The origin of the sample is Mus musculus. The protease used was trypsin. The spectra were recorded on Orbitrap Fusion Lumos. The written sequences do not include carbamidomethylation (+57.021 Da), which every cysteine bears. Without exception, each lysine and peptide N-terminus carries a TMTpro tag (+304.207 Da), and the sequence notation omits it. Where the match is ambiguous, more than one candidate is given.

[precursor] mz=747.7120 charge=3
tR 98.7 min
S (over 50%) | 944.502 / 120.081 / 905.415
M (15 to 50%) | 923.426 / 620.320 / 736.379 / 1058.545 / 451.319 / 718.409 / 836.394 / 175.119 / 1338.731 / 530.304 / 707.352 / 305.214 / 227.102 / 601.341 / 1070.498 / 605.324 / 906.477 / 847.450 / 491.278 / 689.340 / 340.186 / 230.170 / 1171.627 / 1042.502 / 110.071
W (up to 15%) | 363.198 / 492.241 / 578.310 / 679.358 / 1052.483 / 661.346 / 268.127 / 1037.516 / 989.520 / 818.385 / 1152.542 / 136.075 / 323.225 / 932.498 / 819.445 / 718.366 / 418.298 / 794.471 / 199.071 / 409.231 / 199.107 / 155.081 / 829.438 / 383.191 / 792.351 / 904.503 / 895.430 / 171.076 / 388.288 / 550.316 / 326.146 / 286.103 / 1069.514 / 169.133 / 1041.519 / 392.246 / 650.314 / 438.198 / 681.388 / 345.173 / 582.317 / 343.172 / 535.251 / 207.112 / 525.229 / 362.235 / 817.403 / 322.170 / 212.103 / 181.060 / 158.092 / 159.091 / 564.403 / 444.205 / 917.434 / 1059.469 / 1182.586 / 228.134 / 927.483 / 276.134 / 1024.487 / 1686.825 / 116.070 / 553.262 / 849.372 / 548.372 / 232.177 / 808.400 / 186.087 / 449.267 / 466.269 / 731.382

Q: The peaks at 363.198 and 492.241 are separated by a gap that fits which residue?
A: The interval measures 129.043 and matches glutamate (E), residue mass 129.043.

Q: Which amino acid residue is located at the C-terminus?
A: Arginine, i.e. R.

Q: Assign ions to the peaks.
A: 175.119 y1 +R; 363.198 y3 +TS; 492.241 y4 +E; 605.324 y5 +L; 718.409 y6 +L; 847.450 y7 +E; 944.502 y8 +P; 1058.545 y9 +N; 1171.627 y10 +L; 362.235 b1 +G; 491.278 b2 +E; 620.320 b3 +E; 707.352 b4 +S; 836.394 b5 +E; 923.426 b6 +S; 1070.498 b7 +F; 158.092 y1-NH3; 829.438 y7-H2O; 927.483 y8-NH3; 1041.519 y9-NH3; 689.340 b4-H2O; 818.385 b5-H2O; 905.415 b6-H2O; 1052.483 b7-H2O; 679.358 a4; 808.400 a5; 895.430 a6; 1042.502 a7; 199.107 int PE-CO; 212.103 int NP; 227.102 int PE; 228.134 int LN; 340.186 int PEL; 120.081 Imm-F; 305.214 tag ion

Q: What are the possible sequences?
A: GEESESFLNPELLETSR, near certain, 99%

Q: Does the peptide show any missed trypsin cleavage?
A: No.